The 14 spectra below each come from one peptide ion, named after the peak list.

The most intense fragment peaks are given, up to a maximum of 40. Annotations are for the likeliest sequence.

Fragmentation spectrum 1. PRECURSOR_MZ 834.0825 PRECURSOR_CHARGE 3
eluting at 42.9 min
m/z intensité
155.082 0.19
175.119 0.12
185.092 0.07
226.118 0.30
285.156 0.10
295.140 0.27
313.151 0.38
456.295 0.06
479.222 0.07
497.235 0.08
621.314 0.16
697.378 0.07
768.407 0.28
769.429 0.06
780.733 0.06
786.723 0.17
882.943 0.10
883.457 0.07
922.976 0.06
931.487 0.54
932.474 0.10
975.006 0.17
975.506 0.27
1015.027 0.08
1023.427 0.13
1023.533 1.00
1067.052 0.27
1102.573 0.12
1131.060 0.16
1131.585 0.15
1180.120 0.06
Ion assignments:
175.119  y1
456.295  y4
697.378  y13²⁺
768.407  y15²⁺
882.943  y18²⁺
931.487  y19²⁺
1131.060  y24²⁺
786.723  y25³⁺
226.118  internal-APG
313.151  internal-PGAS
497.235  internal-PGASPS
Peptide: AAPGASPSPGGDAAWSEAGPGPRPLAR
Probability: 0.90
PTMs: none; Calculated mass: 2499.2255 Da; Error: +0.1 ppm; Bonds covered: 8 of 26

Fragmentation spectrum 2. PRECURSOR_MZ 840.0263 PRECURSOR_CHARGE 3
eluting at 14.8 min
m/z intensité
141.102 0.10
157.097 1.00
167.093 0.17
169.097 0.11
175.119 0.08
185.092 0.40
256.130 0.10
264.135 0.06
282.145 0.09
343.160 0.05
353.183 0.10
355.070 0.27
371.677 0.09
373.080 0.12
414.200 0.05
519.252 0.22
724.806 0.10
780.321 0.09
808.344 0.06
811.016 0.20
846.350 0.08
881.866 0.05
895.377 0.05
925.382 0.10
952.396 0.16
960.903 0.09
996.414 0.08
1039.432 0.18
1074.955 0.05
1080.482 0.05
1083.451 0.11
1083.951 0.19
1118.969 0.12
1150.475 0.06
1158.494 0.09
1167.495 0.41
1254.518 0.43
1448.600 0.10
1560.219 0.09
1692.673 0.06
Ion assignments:
952.396  y9
1448.600  y14
724.806  y14²⁺
846.350  y16²⁺
881.866  y17²⁺
925.382  y18²⁺
960.903  y19²⁺
996.414  y20²⁺
1083.451  y22²⁺
1118.969  y23²⁺
1167.495  y24²⁺
811.016  y25³⁺
185.092  b2
282.145  b3
353.183  b4
780.321  y15-NH3²⁺
1158.494  y24-H2O²⁺
264.135  b3-H2O
157.097  a2
141.102  internal-PA-CO
169.097  internal-PA
256.130  internal-PAS
343.160  internal-PASS
414.200  internal-PASSA
1083.951  y22²⁺ isotope
Peptide: SPPASSAASADQHSQSGSSSDNTERG
Probability: 0.90
PTMs: none; Calculated mass: 2517.0600 Da; Error: -1.2 ppm; Bonds covered: 11 of 25

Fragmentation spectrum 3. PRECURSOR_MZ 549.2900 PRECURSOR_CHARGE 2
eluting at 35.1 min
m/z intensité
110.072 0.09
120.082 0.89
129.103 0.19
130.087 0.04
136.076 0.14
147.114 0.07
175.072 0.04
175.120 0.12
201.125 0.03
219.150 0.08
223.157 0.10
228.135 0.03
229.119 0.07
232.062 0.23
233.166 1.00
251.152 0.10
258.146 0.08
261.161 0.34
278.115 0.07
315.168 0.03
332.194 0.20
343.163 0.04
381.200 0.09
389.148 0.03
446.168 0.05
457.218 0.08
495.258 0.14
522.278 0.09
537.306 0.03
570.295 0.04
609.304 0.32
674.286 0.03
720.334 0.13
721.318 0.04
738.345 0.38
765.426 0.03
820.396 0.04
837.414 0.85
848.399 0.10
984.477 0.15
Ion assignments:
147.114  y1
332.194  y3
495.258  y4
609.304  y5
738.345  y6
837.414  y7
984.477  y8
261.161  b2
129.103  y1-H2O
130.087  y1-NH3
258.146  y2-NH3
315.168  y3-NH3
720.334  y6-H2O
721.318  y6-NH3
233.166  a2
201.125  internal-VE-CO
229.119  internal-VE
278.115  internal-NY
343.163  internal-VEN
120.082  imm. F
136.076  imm. Y
Peptide: LFVENYGQK
Probability: 0.99
PTMs: none; Calculated mass: 1096.5553 Da; Error: +9.2 ppm; Bonds covered: 7 of 8

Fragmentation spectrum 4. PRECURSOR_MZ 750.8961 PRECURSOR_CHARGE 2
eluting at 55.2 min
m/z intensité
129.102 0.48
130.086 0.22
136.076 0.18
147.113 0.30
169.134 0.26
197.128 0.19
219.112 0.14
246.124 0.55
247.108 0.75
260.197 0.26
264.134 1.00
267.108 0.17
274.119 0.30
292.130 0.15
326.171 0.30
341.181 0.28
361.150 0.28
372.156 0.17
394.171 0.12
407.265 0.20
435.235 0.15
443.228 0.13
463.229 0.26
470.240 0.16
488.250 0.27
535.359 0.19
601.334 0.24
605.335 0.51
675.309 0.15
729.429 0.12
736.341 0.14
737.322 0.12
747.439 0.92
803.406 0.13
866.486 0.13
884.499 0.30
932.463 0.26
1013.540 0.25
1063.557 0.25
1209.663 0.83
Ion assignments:
147.113  y1
260.197  y2
407.265  y3
535.359  y4
747.439  y6
884.499  y7
1013.540  y8
1209.663  y10
605.335  y10²⁺
292.130  b2
488.250  b4
129.102  y1-H2O
130.086  y1-NH3
729.429  y6-H2O
866.486  y7-H2O
274.119  b2-H2O
372.156  b3-NH3
470.240  b4-H2O
736.341  b6-H2O
737.322  b6-NH3
264.134  a2
169.134  internal-PV-CO
197.128  internal-PV
267.108  internal-EH
326.171  internal-PVE
341.181  internal-PDK
463.229  internal-PVEH
601.334  internal-PDKFL
675.309  internal-PVEHPD
136.076  imm. Y
Peptide: QYPVEHPDKFLK
Probability: 0.99
PTMs: none; Calculated mass: 1499.7773 Da; Error: +0.3 ppm; Bonds covered: 8 of 11

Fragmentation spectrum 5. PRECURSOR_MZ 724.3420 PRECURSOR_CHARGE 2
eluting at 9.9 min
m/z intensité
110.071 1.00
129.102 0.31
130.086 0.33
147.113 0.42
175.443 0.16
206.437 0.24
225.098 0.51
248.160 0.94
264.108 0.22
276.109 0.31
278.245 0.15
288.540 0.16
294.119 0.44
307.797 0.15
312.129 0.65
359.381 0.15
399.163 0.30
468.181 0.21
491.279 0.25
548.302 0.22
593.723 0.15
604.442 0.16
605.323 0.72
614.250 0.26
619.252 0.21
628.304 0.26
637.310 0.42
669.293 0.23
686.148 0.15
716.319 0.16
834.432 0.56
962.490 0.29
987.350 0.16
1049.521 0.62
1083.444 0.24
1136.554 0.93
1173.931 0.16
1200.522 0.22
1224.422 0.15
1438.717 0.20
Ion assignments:
147.113  y1
248.160  y2
491.279  y5
548.302  y6
605.323  y7
834.432  y9
962.490  y10
1049.521  y11
1136.554  y12
637.310  y13²⁺
312.129  b3
399.163  b4
614.250  b6
1200.522  b13
129.102  y1-H2O
130.086  y1-NH3
628.304  y13-H2O²⁺
294.119  b3-H2O
468.181  b5-H2O
1083.444  b12-H2O
225.098  internal-SH
110.071  imm. H
Peptide: SSHSSQTQGGGSVTK
Probability: 0.99
PTMs: none; Calculated mass: 1446.6699 Da; Error: -0.3 ppm; Bonds covered: 10 of 14

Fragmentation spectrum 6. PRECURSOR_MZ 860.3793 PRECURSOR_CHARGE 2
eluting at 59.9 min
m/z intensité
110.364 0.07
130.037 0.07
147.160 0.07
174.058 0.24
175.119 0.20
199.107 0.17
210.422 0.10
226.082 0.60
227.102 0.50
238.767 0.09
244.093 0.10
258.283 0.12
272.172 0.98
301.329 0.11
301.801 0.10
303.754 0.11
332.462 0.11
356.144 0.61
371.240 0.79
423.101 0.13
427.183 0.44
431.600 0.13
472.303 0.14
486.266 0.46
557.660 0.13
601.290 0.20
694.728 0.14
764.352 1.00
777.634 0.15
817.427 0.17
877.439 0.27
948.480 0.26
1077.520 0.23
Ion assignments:
175.119  y1
272.172  y2
371.240  y3
486.266  y4
601.290  y5
764.352  y6
877.439  y7
948.480  y8
1077.520  y9
174.058  b1
199.107  internal-PE-CO
226.082  internal-EN-H2O
227.102  internal-PE
244.093  internal-EN
356.144  internal-PEE
427.183  internal-PEEA
Peptide: [Acetyl]-MENPEEAIYDDVPR
Probability: 0.99
PTMs: acetylation on the N-terminus; Calculated mass: 1718.7458 Da; Error: -1.0 ppm; Bonds covered: 10 of 13

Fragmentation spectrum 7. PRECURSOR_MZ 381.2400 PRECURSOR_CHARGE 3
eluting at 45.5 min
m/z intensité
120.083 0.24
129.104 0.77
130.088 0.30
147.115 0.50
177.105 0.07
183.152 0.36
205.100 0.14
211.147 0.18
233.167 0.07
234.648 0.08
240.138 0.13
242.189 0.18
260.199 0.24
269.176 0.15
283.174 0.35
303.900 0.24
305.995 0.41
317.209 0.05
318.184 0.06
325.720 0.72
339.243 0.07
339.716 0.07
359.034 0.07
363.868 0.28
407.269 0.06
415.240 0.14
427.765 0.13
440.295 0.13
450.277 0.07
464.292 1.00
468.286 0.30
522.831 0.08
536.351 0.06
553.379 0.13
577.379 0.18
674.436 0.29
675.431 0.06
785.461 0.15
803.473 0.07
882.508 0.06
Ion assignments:
147.115  y1
260.199  y2
407.269  y3
464.292  y4
577.379  y5
674.436  y6
803.473  y7
522.831  y9²⁺
211.147  b2
339.243  b3
468.286  b4
234.648  b4²⁺
283.174  b5²⁺
339.716  b6²⁺
882.508  b8
129.104  y1-H2O
130.088  y1-NH3
242.189  y2-H2O
785.461  y7-H2O
450.277  b4-H2O
183.152  a2
177.105  internal-GF-CO
205.100  internal-GF
318.184  internal-LGF
415.240  internal-PLGF
120.083  imm. F
Peptide: PLKEPLGFIK
Probability: 0.99
PTMs: none; Calculated mass: 1140.6907 Da; Error: +6.5 ppm; Bonds covered: 9 of 9

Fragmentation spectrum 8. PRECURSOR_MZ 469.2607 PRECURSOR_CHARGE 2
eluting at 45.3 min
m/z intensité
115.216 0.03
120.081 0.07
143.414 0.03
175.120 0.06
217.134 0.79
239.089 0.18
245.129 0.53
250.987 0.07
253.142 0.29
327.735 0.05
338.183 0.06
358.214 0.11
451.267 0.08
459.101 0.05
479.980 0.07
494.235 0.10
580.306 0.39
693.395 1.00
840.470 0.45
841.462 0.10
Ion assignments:
175.120  y1
338.183  y2
451.267  y3
580.306  y4
693.395  y5
840.470  y6
245.129  b2
358.214  b3
217.134  a2
120.081  imm. F
Peptide: PFLELYR
Probability: 0.99
PTMs: none; Calculated mass: 936.5069 Da; Error: -0.1 ppm; Bonds covered: 6 of 6

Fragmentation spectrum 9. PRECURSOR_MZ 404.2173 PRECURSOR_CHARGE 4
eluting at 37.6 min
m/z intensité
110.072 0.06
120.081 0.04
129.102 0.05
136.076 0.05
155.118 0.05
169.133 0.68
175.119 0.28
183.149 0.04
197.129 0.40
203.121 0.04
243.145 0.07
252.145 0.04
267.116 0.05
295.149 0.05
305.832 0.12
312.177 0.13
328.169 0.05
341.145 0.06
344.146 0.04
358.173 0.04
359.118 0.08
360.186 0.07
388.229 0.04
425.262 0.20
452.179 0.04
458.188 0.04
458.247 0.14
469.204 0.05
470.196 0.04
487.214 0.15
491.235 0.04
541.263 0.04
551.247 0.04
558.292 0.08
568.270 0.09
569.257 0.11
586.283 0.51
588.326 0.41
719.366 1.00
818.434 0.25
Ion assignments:
175.119  y1
312.177  y2
425.262  y3
588.326  y4
719.366  y5
360.186  y5²⁺
818.434  y6
458.247  y7²⁺
305.832  y7³⁺
243.145  b2
358.173  b3
487.214  b4
586.283  b5
295.149  y2-NH3
341.145  b3-NH3
469.204  b4-H2O
568.270  b5-H2O
569.257  b5-NH3
558.292  a5
169.133  internal-PV-CO
197.129  internal-PV
328.169  internal-PVM
344.146  internal-DEV
359.118  internal-NDE
458.188  internal-NDEV
491.235  internal-PVMY
110.072  imm. H
136.076  imm. Y
Peptide: KNDEVLPVMYIHR
Probability: 0.99
PTMs: none; Calculated mass: 1612.8395 Da; Error: +0.3 ppm; Bonds covered: 11 of 12

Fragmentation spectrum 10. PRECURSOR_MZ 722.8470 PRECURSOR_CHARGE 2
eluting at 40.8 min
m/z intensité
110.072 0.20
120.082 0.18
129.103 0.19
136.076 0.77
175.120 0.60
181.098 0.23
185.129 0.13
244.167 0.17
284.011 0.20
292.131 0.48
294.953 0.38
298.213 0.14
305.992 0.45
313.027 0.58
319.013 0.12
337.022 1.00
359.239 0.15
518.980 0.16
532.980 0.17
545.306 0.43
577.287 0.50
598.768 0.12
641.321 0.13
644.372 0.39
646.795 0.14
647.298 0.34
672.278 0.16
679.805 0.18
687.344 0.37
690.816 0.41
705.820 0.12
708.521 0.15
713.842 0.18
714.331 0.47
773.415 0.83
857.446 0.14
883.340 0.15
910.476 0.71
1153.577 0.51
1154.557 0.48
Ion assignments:
175.120  y1
359.239  y3
545.306  y5
644.372  y6
773.415  y7
910.476  y8
1153.577  y10
577.287  y10²⁺
641.321  y11²⁺
292.131  b2
672.278  b5
713.842  prec-H2O²⁺
714.331  prec-NH3²⁺
185.129  internal-AI
110.072  imm. H
136.076  imm. Y
Peptide: YQNEHEVGEAIR
Probability: 0.99
PTMs: none; Calculated mass: 1443.6743 Da; Error: +3.6 ppm; Bonds covered: 8 of 11

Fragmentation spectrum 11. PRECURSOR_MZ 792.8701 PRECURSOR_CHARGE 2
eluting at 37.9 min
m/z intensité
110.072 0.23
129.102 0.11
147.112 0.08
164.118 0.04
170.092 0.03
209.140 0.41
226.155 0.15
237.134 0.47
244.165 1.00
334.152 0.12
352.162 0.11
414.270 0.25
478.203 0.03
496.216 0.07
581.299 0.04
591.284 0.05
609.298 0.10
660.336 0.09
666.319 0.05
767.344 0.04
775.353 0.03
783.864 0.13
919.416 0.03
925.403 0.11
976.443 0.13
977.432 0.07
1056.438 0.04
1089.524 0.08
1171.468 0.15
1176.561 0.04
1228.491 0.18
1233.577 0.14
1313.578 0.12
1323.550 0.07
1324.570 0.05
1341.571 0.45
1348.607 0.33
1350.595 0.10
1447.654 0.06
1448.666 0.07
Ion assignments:
147.112  y1
244.165  y2
414.270  y4
660.336  y6
919.416  y9
976.443  y10
1089.524  y11
1176.561  y12
1233.577  y13
1348.607  y14
237.134  b2
352.162  b3
496.216  b5
609.298  b6
666.319  b7
925.403  b10
1056.438  b11
1171.468  b12
1228.491  b13
1341.571  b14
129.102  y1-H2O
226.155  y2-H2O
334.152  b3-H2O
478.203  b5-H2O
591.284  b6-H2O
1323.550  b14-H2O
209.140  a2
1313.578  a14
783.864  prec-H2O²⁺
110.072  imm. H
Peptide: HVN[Deamidated]GSLGSGDMDGLPK
Probability: 0.99
PTMs: deamidation on N3; Calculated mass: 1583.7250 Da; Error: +0.4 ppm; Bonds covered: 12 of 15

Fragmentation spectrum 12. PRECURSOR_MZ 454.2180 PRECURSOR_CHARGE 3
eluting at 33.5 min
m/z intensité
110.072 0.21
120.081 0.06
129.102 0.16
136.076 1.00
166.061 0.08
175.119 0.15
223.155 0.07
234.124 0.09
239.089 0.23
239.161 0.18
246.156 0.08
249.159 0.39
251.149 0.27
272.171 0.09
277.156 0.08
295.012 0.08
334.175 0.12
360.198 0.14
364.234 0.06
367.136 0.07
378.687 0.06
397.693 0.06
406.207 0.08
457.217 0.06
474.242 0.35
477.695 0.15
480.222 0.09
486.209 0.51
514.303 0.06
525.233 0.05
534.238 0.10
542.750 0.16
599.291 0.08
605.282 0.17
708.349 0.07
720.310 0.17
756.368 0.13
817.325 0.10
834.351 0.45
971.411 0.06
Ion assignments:
175.119  y1
246.156  y2
360.198  y3
474.242  y4
605.282  y5
720.310  y6
834.351  y7
971.411  y8
486.209  y8²⁺
542.750  y9²⁺
599.291  y10²⁺
277.156  b2
756.368  b6
378.687  b6²⁺
457.217  y4-NH3
817.325  y7-NH3
477.695  y8-NH3²⁺
534.238  y9-NH3²⁺
249.159  a2
223.155  internal-LH-CO
251.149  internal-LH
364.234  internal-LLH
367.136  internal-HND
480.222  internal-LHND
110.072  imm. H
136.076  imm. Y
Peptide: YLLHNDMNNAR
Probability: 0.99
PTMs: none; Calculated mass: 1359.6354 Da; Error: -2.3 ppm; Bonds covered: 10 of 10

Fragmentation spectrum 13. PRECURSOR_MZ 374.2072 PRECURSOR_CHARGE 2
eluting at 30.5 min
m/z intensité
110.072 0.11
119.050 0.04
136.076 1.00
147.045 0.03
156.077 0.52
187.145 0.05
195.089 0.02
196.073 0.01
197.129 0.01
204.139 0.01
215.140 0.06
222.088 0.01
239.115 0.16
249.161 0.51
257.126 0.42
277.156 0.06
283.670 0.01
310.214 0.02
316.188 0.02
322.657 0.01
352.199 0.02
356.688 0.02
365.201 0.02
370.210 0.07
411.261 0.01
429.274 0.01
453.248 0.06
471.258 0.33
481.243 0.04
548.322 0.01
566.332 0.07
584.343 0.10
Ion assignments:
156.077  y1
257.126  y2
370.210  y3
471.258  y4
584.343  y5
277.156  b2
239.115  y2-H2O
352.199  y3-H2O
453.248  y4-H2O
566.332  y5-H2O
283.670  y5-H2O²⁺
249.161  a2
365.201  prec-H2O²⁺
187.145  internal-LT-CO
197.129  internal-LT-H2O
215.140  internal-LT
316.188  internal-TLT
429.274  internal-LTLT
110.072  imm. H
136.076  imm. Y
Peptide: YLTLTH
Probability: 0.99
PTMs: none; Calculated mass: 746.3963 Da; Error: +4.8 ppm; Bonds covered: 5 of 5

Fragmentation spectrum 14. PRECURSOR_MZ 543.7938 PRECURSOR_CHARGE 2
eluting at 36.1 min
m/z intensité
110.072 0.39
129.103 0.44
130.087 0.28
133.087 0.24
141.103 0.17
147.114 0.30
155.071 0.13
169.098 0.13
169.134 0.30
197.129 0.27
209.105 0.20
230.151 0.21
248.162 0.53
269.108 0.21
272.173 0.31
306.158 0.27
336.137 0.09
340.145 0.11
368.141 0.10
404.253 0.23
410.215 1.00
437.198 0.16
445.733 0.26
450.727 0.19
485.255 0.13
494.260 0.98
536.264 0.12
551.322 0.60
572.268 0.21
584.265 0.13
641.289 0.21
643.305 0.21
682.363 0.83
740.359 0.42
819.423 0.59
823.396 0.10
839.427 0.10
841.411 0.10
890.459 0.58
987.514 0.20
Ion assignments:
147.114  y1
248.162  y2
404.253  y4
551.322  y5
682.363  y6
819.423  y7
410.215  y7²⁺
890.459  y8
445.733  y8²⁺
987.514  y9
494.260  y9²⁺
197.129  b2
536.264  b5
740.359  b7
839.427  b8
129.103  y1-H2O
130.087  y1-NH3
230.151  y2-H2O
485.255  y9-H2O²⁺
169.134  a2
141.103  internal-PA-CO
169.098  internal-PA
209.105  internal-AH
269.108  internal-HM
306.158  internal-PAH
336.137  internal-MFG
340.145  internal-AHM
437.198  internal-PAHM
584.265  internal-PAHMF
641.289  internal-PAHMFG
110.072  imm. H
Peptide: VPAHMFGVTK
Probability: 0.99
PTMs: none; Calculated mass: 1085.5692 Da; Error: +3.6 ppm; Bonds covered: 9 of 9

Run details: The origin of the sample is Homo sapiens. Note that fragmentation was by HCD.